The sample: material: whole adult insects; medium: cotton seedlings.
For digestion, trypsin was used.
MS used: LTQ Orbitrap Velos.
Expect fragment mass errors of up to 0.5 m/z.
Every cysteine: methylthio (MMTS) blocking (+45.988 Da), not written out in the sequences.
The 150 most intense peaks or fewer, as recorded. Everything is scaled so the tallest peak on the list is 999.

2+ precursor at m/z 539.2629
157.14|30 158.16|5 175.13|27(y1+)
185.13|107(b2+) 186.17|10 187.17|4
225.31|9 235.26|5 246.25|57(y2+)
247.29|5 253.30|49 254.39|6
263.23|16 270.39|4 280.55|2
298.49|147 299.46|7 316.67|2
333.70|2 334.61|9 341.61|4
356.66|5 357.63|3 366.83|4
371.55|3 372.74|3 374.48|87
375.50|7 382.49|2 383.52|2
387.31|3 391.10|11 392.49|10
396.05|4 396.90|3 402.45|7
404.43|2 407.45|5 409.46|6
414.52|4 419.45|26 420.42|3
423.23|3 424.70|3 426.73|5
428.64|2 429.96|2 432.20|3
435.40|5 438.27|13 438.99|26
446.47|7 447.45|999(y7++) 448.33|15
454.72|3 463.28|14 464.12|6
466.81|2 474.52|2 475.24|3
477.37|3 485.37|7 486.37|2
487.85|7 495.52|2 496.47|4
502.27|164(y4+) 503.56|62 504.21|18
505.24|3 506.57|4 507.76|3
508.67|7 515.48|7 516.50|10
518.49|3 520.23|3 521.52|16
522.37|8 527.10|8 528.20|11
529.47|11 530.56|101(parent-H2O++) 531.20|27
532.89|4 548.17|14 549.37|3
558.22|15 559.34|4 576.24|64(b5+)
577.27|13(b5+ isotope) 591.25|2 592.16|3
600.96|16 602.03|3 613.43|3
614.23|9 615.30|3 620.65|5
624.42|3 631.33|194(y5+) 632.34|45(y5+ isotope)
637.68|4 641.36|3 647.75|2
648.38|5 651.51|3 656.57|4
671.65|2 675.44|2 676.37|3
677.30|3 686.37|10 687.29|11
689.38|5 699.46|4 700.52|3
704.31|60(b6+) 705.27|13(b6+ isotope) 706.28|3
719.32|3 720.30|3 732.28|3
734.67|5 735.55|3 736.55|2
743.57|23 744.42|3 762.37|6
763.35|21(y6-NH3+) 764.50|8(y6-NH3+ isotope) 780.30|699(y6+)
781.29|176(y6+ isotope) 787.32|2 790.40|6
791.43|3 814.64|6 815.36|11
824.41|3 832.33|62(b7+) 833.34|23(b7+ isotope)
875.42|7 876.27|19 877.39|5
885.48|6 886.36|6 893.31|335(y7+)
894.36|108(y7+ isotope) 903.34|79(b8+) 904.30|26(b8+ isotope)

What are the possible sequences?
ALLCEQQAR, 0.99

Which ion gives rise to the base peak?
Assignment for m/z 447.45: y7++, i.e. the last 7 residues (LCEQQAR), charge 2+.